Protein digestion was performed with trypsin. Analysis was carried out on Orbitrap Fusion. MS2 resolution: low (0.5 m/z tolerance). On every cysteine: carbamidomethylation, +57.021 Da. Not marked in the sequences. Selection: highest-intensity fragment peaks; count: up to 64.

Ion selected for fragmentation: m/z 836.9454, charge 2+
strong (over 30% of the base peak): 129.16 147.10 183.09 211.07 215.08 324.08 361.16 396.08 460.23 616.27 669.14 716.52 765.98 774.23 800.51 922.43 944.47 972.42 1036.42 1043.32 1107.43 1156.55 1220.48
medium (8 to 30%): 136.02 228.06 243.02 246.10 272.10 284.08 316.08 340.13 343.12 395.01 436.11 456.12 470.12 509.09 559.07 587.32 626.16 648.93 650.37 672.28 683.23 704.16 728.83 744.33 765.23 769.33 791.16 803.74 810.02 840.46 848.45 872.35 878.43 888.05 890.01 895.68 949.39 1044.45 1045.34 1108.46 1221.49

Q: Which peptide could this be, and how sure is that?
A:
1. EIPIIASAM[Oxidation]DGVVDVK - very strong, 99%

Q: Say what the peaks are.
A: 147.10 (y1), 215.08 (a2), 228.06 (y2-H2O), 243.02 (b2), 246.10 (y2), 340.13 (b3), 343.12 (y3-H2O), 361.16 (y3), 460.23 (y4), 616.27 (y6), 878.43 (y8), 949.39 (y9), 1036.42 (y10), 1107.43 (y11), 1108.46 (y11 isotope), 1220.48 (y12), 1221.49 (y12 isotope)

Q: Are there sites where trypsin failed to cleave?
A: Count: 0.

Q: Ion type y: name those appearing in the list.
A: y1, y2, y3, y4, y6, y8, y9, y10, y11 and y12.

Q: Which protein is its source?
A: IMP dehydrogenase (Tery_3304, Q10ZB4), residues 46 to 61.

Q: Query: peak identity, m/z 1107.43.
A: Peak at m/z 1107.43, assigned y11: the last 11 residues (ASAMDGVVDVK), charge 1+.